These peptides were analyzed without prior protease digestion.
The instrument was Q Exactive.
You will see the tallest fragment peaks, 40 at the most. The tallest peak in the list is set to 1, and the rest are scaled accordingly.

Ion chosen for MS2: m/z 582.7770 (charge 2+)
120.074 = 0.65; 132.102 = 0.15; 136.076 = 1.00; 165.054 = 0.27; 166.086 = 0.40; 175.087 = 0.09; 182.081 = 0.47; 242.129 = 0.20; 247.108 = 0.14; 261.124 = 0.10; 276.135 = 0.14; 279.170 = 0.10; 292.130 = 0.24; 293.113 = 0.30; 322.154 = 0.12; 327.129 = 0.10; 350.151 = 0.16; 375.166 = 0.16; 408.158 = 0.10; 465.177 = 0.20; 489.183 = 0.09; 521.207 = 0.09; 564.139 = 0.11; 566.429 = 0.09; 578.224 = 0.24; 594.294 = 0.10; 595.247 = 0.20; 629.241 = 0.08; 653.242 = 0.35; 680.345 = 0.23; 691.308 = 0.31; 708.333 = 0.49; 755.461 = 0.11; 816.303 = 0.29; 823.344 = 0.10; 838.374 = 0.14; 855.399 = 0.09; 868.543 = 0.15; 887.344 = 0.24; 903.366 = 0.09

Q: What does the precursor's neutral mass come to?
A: Applying (m/z − 1.00728) × 2 yields 1163.539 Da.

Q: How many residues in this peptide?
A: 9 residues long.

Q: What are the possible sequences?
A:
1) NPYYGLFQY (99%)

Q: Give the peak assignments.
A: 182.081 [y(1)], 375.166 [b(3)], 595.247 [b(5)], 708.333 [b(6)], 855.399 [b(7)], 292.130 [y(2)-H2O], 293.113 [y(2)-NH3], 521.207 [b(4)-NH3], 578.224 [b(5)-NH3], 691.308 [b(6)-NH3], 838.374 [b(7)-NH3], 261.124 [internal PY], 276.135 [internal FQ], 594.294 [internal PYYGL], 136.076 [imm Y]

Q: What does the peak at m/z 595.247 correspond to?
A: The peak at m/z 595.247 is assigned to b(5), which represents the first 5 residues (NPYYG), charge 1+.

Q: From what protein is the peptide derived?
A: E3 ubiquitin-protein ligase SMURF1 (SMURF1, Q9HCE7), residues 457 to 465; it is shared, with other genes numbering 1.

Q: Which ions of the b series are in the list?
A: b3, b5, b6 and b7.